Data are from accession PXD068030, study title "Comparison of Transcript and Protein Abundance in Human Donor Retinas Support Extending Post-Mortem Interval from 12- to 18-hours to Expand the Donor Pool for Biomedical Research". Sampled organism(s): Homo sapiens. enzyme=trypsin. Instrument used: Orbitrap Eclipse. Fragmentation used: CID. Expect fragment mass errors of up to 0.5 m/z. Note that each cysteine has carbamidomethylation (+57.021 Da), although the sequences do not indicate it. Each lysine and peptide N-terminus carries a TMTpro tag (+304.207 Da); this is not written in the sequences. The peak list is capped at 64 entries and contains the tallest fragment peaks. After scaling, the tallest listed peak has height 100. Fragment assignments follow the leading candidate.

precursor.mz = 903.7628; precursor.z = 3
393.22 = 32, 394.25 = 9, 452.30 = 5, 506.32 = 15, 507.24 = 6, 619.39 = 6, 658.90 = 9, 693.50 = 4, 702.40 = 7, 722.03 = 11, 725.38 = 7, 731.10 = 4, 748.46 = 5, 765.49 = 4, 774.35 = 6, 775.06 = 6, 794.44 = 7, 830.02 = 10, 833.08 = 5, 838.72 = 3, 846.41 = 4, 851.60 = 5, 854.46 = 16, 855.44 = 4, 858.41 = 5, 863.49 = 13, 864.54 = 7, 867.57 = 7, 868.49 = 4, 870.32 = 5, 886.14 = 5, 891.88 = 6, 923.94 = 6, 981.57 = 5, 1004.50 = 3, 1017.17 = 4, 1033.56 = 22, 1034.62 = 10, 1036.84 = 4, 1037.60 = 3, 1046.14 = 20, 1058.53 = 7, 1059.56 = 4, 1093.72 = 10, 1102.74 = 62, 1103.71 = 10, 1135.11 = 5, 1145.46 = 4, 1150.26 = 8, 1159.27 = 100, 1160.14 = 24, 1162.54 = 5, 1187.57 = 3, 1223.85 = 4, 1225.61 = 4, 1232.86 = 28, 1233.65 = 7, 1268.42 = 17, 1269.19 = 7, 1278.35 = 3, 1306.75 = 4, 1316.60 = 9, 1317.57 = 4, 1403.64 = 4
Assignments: 393.22 (y3) | 506.32 (y4) | 619.39 (y5) | 748.46 (y6) | 863.49 (y7) | 1033.56 (y9) | 1162.54 (y10) | 1306.75 (y12) | 452.30 (b1) | 725.38 (b3) | 854.46 (b4) | 1058.53 (b6) | 1187.57 (b7) | 1316.60 (b8) | 658.90 (b8²⁺) | 1403.64 (b9) | 774.35 (b11²⁺) | 867.57 (b13²⁺) | 923.94 (b14²⁺) | 981.57 (b15²⁺) | 1046.14 (b16²⁺) | 1102.74 (b17²⁺) | 1159.27 (b18²⁺) | 1232.86 (b19²⁺) | 1268.42 (b20²⁺) | 846.41 (y7-NH3) | 722.03 (b10-H2O²⁺) | 830.02 (b12-H2O²⁺) | 858.41 (b13-H2O²⁺) | 1093.72 (b17-H2O²⁺) | 394.25 (y3 isotope) | 507.24 (y4 isotope) | 855.44 (b4 isotope) | 864.54 (y7 isotope) | 1034.62 (y9 isotope) | 1059.56 (b6 isotope) | 1317.57 (b8 isotope)
Match: FCLEGM[Oxidation]EESGSEGLDELIFAR 0.99
Mods: oxidation on M6
Molecular formula: C110[13C]7H182N26[15N]2O41S2
Calculated mass: 2708.2634 Da
Mass error: +1.2 ppm
Backbone bonds with an ion: 17 of 20
From protein: Cytosolic non-specific dipeptidase (CNDP2, Q96KP4)
Organism: Homo sapiens
Measured neutral mass: 2708.267 Da
Residues whose order the peaks leave open: C2-L3, G5-M6, G10-S11